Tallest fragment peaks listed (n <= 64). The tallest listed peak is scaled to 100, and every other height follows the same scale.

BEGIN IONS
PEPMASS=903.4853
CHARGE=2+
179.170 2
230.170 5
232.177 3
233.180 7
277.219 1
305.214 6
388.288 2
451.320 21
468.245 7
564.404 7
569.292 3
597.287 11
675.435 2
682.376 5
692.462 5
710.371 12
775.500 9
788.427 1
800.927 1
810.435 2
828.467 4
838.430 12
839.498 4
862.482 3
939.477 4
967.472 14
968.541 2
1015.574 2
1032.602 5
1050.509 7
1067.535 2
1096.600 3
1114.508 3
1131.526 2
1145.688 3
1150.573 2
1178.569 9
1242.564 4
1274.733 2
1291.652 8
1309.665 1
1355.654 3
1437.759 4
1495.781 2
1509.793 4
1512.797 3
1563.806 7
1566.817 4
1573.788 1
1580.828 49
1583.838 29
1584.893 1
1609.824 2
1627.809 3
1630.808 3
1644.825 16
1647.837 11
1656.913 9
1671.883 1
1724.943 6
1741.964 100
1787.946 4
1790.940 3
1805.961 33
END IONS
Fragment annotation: y1 +K[+304.2071] (451.320) | y2 +L (564.404) | y3 +Q (692.462) | y4 +M[+15.9949] (839.498) | y5 +E (968.541) | y6 +Q (1096.600) | b1 +[+304.2071]-M[+31.9898] (468.245) | b2 +E (597.287) | b3 +I (710.371) | b4 +Q (838.430) | b5 +E (967.472) | b6 +M[+15.9949] (1114.508) | b7 +Q (1242.564) | b8 +L (1355.654) | y3-NH3 (675.435) | y4-CH4SO (775.500) | y6-CH4SO (1032.602) | y7-CH4SO (1145.688) | y8-CH4SO (1274.733) | b6-CH4SO (1050.509) | b7-CH4SO (1178.569) | b8-CH4SO (1291.652) | a2 (569.292) | a3 (682.376) | a4 (810.435) | a5 (939.477) | prec (1805.961) | intact tag (305.214)
Call: [+304.2071]-M[+31.9898]EIQEM[+15.9949]QLK[+304.2071] (moderate, 75%) or [+304.2071]-M[+31.9898]ELQEM[+15.9949]QLK[+304.2071] (very weak, 15%)
Neutral mass: 1804.956 Da

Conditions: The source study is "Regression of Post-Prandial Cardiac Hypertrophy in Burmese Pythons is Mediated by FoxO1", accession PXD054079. Species of origin: Python bivittatus. The sample: material: heart ventricle tissue; mixed: pooled feeding timepoints (TMT multiplex). The proteins underwent trypsin digestion. Instrument | Q Exactive HF-X. Charge deconvolution was applied to those fragments whose charge was readable.